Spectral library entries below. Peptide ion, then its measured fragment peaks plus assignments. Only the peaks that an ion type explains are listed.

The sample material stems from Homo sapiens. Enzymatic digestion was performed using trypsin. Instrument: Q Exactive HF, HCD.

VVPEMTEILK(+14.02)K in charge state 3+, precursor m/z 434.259
102.056 : 13 "immonium E"
129.103 : 23 "y1-H2O+"
130.087 : 14 "y1-NH3+"
147.114 : 19 "y1+"
171.150 : 100 "a2+"
199.146 : 26 "b2+"
289.224 : 15 "y2+"
358.146 : 9 "internal PEM"
368.214 : 16 "y9+++"
402.309 : 21 "y3+"
494.281 : 7 "y8-H2O++"
551.815 : 42 "y9++"
644.439 : 9 "y5+"
745.483 : 19 "y6+"
876.524 : 33 "y7+"
1005.570 : 20 "y8+"
P(correct): 0.90

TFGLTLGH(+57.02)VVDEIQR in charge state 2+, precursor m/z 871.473
120.082 : 46 "immonium F"
175.120 : 53 "y1+"
221.130 : 28 "a2+"
306.146 : 48 "b3+"
545.307 : 55 "y4+"
555.289 : 22 "y9++"
747.411 : 39 "y13++"
759.397 : 44 "y6+"
858.469 : 46 "y7+"
862.467 : 28 "precursor-H2O++"
862.966 : 46 "precursor-NH3++"
884.476 : 28 "b8+"
983.519 : 21 "b9+"
1052.542 : 43 "y8+"
1109.575 : 100 "y9+"
1222.666 : 30 "y10+"
1323.713 : 30 "y11+"
P(correct): 0.90